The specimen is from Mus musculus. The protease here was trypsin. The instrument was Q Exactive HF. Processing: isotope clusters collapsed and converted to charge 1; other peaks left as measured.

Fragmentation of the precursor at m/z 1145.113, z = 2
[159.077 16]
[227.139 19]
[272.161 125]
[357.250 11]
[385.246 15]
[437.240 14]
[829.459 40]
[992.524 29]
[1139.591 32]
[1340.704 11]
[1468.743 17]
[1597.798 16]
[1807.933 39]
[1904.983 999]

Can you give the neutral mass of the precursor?
Subtract 1.00728 from the m/z and multiply the result by 2: 2288.211 Da.

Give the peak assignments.
b2 (159.08), b3 (272.16), a4 (357.25), b4 (385.25), int(PPLE) (437.24), y7 (829.46), y8 (992.52), y9 (1139.59), y12 (1468.74), y13 (1597.80), y15 (1807.93), b17 (1904.98)

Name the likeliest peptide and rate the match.
  SALIPPLEETVFYPSPYPIR (prob. 0.99)

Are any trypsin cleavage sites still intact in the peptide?
Missed sites: 0.

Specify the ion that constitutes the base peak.
That peak, m/z 1904.983, is b17: the first 17 residues (SALIPPLEETVFYPSPY), charge 1+.